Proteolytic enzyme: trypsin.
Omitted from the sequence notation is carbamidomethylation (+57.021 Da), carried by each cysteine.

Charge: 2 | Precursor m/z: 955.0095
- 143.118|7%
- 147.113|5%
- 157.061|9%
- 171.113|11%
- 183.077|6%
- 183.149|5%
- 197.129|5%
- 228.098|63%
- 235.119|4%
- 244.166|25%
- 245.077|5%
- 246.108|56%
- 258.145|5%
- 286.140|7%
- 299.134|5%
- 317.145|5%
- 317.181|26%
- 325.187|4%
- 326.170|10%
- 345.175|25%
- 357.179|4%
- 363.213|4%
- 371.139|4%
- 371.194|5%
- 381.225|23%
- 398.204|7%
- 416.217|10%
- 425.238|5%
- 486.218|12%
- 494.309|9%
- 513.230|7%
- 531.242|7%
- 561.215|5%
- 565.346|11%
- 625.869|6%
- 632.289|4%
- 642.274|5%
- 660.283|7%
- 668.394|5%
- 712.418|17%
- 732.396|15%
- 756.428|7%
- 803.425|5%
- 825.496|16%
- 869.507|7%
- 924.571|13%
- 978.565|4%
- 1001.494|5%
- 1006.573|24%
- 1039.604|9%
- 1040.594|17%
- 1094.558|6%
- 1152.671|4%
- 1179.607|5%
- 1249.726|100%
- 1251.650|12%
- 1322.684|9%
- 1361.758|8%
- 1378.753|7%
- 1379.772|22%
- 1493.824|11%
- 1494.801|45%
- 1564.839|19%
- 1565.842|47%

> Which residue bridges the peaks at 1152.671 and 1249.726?
With a residue mass of 97.053, proline (P) matches the gap of 97.055.

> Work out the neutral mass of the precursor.
Subtract 1.00728 from the m/z and multiply the result by 2: 1908.004 Da.

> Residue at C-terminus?
Lysine (K).

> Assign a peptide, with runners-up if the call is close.
SSAVADEPIDVLFALHPK
ID confidence: very strong, 99%

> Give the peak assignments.
143.12 -> int AV-CO; 147.11 -> y1+; 157.06 -> b2-H2O+; 171.11 -> int AV; 228.10 -> b3-H2O+; 235.12 -> int HP; 244.17 -> y2+; 245.08 -> int DE; 246.11 -> b3+; 258.15 -> int SAV; 286.14 -> int VAD; 317.18 -> a4+; 326.17 -> int PID; 345.18 -> b4+; 357.18 -> int AVAD; 363.21 -> y3-H2O+; 381.23 -> y3+; 398.20 -> b5-H2O+; 416.22 -> b5+; 425.24 -> int PIDV; 494.31 -> y4+; 513.23 -> b6-H2O+; 531.24 -> b6+; 565.35 -> y5+; 632.29 -> a7+; 642.27 -> b7-H2O+; 660.28 -> b7+; 712.42 -> y6+; 825.50 -> y7+; 924.57 -> y8+; 1039.60 -> y9+; 1152.67 -> y10+; 1179.61 -> b12-H2O+; 1249.73 -> y11+; 1361.76 -> y12-NH3+; 1378.75 -> y12+; 1493.82 -> y13+; 1564.84 -> y14+

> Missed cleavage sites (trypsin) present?
No site was missed.

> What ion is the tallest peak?
The peak at m/z 1249.726 belongs to y11+, i.e. the last 11 residues (PIDVLFALHPK), charge 1+.

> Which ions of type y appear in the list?
y1, y2, y3, y4, y5, y6, y7, y8, y9, y10, y11, y12, y13 and y14.